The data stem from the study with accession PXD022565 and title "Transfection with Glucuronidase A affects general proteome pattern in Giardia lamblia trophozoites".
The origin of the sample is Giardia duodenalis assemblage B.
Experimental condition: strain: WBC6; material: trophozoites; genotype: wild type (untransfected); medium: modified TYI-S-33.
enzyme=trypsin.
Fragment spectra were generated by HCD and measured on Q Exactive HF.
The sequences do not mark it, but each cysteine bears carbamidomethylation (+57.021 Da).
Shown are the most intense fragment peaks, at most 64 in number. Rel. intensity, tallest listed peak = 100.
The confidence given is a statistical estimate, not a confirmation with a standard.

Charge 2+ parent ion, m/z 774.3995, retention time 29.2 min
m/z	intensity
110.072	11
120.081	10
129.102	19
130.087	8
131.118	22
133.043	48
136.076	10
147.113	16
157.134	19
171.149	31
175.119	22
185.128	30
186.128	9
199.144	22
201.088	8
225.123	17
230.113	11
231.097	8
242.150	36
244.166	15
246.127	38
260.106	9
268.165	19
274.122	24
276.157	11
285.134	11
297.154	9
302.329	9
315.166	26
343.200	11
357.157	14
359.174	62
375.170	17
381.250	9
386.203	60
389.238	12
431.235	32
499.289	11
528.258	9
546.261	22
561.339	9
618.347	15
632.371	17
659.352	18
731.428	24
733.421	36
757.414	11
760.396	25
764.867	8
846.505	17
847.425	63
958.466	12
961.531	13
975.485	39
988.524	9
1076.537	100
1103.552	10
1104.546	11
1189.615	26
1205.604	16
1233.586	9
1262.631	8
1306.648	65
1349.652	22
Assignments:
  133.043 immonium C(cam)
  171.149 a2
  175.119 y1
  199.144 b2
  343.200 int(LTQ)
  357.157 int(CLT-H2O)
  359.174 b3
  375.170 int(CLT)
  431.235 y4
  528.258 y5-H2O
  546.261 y5
  659.352 y6
  760.396 y7
  847.425 y8
  958.466 y9-NH3
  975.485 y9
  1076.537 y10
  1189.615 y11
  1349.652 y12
Matches:
1) VVCLTQSTIDANAR: 0.99
Formula: C63H110N20O23S; Theoretical neutral mass: 1546.7773 Da; Share of listed intensity explained: 43%; Bonds covered: 10 of 13; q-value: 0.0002; Neutral mass: 1546.784 Da; Order taken from the database: A11-A13